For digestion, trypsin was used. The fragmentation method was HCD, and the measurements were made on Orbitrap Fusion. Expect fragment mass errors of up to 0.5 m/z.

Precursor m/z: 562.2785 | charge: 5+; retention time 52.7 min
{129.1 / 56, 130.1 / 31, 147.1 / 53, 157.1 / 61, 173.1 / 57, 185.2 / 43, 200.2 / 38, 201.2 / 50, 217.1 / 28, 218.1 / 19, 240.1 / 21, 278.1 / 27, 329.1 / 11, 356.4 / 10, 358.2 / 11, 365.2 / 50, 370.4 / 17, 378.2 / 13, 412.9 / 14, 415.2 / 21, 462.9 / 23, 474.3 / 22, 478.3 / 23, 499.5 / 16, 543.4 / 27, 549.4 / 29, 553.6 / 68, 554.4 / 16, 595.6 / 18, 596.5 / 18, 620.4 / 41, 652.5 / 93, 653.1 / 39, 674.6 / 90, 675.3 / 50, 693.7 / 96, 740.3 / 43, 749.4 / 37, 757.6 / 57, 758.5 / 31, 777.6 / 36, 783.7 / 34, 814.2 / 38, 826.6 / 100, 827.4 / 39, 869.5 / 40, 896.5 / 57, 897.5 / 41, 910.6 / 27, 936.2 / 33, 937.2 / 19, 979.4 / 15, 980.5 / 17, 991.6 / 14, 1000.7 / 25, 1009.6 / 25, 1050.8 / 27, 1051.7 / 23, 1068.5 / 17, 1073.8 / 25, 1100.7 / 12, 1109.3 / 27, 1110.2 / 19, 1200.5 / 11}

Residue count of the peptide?
24 residues in total.

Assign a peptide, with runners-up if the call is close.
IAEQEHTQEDLQHLRSDLDAISMK, probability 99%

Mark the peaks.
129.1 y1-H2O; 147.1 y1; 157.1 a2; 185.2 b2; 278.1 y2; 365.2 y3; 462.9 y12^3; 478.3 y4; 549.4 y5; 693.7 y12^2; 757.6 y13^2; 777.6 y7; 814.2 y14^2; 936.2 y16^2; 979.4 y9; 1050.8 y18^2